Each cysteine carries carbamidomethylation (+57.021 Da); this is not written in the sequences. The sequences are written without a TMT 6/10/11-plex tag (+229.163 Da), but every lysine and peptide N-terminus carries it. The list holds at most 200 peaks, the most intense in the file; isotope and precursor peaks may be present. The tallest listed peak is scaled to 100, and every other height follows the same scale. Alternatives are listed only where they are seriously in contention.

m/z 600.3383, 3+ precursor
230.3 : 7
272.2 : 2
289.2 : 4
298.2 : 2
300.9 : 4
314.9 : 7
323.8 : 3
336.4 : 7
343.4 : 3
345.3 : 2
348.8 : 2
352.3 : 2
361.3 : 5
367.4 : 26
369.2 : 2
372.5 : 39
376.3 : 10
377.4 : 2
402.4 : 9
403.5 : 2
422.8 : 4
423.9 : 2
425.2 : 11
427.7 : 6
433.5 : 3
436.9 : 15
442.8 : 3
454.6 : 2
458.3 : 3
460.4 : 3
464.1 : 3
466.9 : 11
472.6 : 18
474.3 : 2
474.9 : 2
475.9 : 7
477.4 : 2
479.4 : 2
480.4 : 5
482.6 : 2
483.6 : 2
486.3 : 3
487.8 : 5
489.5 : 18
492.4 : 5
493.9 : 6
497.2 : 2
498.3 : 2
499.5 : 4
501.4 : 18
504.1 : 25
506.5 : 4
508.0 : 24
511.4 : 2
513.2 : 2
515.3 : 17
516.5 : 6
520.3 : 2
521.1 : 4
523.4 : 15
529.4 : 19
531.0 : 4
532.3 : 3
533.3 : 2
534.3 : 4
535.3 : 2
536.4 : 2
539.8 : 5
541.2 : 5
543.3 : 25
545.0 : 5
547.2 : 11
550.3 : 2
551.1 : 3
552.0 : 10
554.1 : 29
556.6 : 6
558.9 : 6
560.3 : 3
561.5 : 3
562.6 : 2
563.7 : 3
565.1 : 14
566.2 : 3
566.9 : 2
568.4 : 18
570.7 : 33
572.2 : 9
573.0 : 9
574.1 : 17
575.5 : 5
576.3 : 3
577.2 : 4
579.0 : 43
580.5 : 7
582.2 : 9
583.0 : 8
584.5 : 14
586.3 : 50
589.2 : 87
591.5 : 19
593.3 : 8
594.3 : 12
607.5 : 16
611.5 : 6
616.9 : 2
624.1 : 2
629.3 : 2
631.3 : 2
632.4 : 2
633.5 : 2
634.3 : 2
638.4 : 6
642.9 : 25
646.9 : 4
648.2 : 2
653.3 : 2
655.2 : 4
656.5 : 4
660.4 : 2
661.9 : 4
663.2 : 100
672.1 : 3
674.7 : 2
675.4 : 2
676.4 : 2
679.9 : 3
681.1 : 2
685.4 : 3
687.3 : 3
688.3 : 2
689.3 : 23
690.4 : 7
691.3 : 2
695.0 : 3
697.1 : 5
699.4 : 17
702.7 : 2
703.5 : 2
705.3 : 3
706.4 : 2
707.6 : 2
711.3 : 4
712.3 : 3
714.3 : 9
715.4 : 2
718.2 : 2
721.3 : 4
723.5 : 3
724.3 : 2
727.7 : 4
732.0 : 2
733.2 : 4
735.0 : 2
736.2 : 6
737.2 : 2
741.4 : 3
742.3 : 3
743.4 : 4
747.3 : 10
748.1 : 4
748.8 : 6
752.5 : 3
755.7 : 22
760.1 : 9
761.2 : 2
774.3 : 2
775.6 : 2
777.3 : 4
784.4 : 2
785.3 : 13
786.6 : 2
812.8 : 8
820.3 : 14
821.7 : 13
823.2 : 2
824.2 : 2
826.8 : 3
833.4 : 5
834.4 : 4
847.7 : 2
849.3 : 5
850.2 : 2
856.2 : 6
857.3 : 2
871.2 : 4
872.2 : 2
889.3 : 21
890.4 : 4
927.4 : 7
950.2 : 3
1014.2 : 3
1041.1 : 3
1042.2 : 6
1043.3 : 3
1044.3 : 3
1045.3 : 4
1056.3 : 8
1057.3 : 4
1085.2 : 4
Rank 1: RLEDEAAAQALIGGR (99%)
Mods: only the fixed ones | Molecular formula: C73[13C]4H132N23[15N]O25 | Error: +1.7 ppm | Share of listed intensity explained: 22% | Cleavages seen: 10 of 14 | Species: Homo sapiens | Measured neutral mass: 1797.993 Da | Cleavage: one end was not made by the enzyme | Order not fixed by the main ion series: R1-D4
Assigned peaks: 586.3 = y6 | 372.5 = b4++ | 543.3 = b8++ | 642.9 = b10++ | 508.0 = b7++ | 568.4 = y6-H2O | 472.6 = b6++ | 515.3 = y5 | 699.4 = b11++ | 607.5 = b9++ | 436.9 = b5++ | 785.3 = y8 | 594.3 = prec-H2O+++ | 402.4 = y4 | 714.3 = y7 | 812.8 = b14++ | 516.5 = y5 iso1 | 289.2 = y3 | 715.4 = y7 iso1 | 403.5 = y4 iso1

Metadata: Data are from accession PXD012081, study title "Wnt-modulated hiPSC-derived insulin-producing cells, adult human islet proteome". Taxonomy: Homo sapiens. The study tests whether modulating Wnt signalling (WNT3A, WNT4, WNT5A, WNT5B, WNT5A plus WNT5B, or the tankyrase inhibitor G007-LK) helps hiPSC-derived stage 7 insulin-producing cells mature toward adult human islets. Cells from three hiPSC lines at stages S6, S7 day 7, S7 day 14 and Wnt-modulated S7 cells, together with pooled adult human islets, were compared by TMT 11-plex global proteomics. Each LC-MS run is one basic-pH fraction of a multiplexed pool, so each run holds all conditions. The sample: run type: fraction series; material: hiPSC-derived pancreatic endocrine cells and adult pancreatic islets (mixed in TMT pool); extract: basic pH reversed-phase peptide fraction. The proteins had been digested by trypsin. Spectra from Orbitrap Fusion, fragmentation method CID. MS2 resolution: low (0.5 m/z tolerance).